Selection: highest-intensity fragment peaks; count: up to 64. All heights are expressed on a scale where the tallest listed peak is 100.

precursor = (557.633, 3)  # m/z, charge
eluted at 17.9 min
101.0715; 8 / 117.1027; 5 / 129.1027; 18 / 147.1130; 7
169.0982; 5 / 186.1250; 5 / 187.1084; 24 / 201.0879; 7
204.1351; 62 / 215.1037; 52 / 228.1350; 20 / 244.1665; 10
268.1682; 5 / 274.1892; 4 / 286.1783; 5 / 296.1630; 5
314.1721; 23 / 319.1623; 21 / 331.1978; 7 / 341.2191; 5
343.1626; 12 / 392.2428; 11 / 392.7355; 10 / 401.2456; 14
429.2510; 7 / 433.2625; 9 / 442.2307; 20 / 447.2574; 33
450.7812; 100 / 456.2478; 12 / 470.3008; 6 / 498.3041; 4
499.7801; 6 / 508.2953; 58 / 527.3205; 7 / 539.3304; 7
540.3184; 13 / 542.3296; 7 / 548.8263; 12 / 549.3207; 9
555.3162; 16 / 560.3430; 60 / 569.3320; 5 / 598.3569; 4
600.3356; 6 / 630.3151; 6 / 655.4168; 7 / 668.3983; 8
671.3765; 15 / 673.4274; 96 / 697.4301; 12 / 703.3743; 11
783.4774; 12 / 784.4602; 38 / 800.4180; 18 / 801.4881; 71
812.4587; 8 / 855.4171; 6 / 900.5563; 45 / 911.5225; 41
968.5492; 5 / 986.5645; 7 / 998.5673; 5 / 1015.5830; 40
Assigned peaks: 703.3743 is y6 | 101.0715 is Q immonium | 630.3151 is b6 | 855.4171 is b8 | 169.0982 is b2-NH3 | 186.1250 is b2 | 274.1892 is y2
Candidate peptides:
  GKLESDPQISQVDVR - very likely
Modified residues: none | Molecular formula: C70H119N21O26 | Explained intensity: 4% | Bonds covered: 5 of 14 | Protein match: Heterodisulfide reductase, A subunit (hdrA, Q729E9)
Looks chimeric with: VDVQLLKDGK (2+, m/z 557.83): 147.1130 is y1 | 204.1351 is y2 | 215.1037 is b2 | 314.1721 is b3 | 319.1623 is y3 | 442.2307 is b4 | 447.2574 is y4 | 555.3162 is b5 | 560.3430 is y5 | 668.3983 is b6 | 673.4274 is y6 | 801.4881 is y7 | 900.5563 is y8 | 911.5225 is b8 | 968.5492 is b9 | 1015.5830 is y9

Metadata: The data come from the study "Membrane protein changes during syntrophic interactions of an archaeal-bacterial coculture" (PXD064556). Species in the dataset: Nitratidesulfovibrio vulgaris str. Hildenborough and Methanococcus maripaludis S2. Sample conditions: material: whole cells; medium: CCMA medium, anaerobic, 37 °C; time: stationary phase. Digested with trypsin. Mass spectrometer: Orbitrap Exploris 480. Fragmentation method: HCD.